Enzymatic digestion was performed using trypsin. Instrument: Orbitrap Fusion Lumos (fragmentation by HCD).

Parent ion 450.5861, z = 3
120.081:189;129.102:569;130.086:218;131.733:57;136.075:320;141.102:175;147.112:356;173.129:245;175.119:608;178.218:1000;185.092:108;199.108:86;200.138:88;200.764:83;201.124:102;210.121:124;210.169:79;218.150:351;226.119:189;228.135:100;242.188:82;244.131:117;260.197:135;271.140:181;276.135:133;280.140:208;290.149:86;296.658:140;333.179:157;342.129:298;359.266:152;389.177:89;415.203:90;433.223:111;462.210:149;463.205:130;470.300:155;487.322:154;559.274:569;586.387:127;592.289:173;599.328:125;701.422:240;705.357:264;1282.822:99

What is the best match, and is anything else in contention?
DKYK[GG]DVQVLK
ID confidence: 98%

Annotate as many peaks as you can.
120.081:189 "?";129.102:569 "y1-H2O";130.086:218 "y1-NH3";131.733:57 "?";136.075:320 "immonium Y";141.102:175 "?";147.112:356 "y1";173.129:245 "?";175.119:608 "?";178.218:1000 "?";185.092:108 "?";199.108:86 "?";200.138:88 "?";200.764:83 "?";201.124:102 "?";210.121:124 "?";210.169:79 "?";218.150:351 "?";226.119:189 "b2-H2O";228.135:100 "?";242.188:82 "y2-H2O";244.131:117 "b2";260.197:135 "y2";271.140:181 "?";276.135:133 "?";280.140:208 "?";290.149:86 "?";296.658:140 "?";333.179:157 "?";342.129:298 "?";359.266:152 "y3";389.177:89 "b3-H2O";415.203:90 "?";433.223:111 "?";462.210:149 "?";463.205:130 "?";470.300:155 "y4-NH3";487.322:154 "y4";559.274:569 "?";586.387:127 "y5";592.289:173 "?";599.328:125 "?";701.422:240 "y6";705.357:264 "?";1282.822:99 "?"

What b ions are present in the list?
b2.

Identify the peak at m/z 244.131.
Peak at m/z 244.131, assigned b2: the first 2 residues (DK), charge 1+.

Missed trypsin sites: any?
1 in total, after K2.

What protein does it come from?
Tetratricopeptide repeat protein 27 (TTC27, Q6P3X3), residues 660 to 669.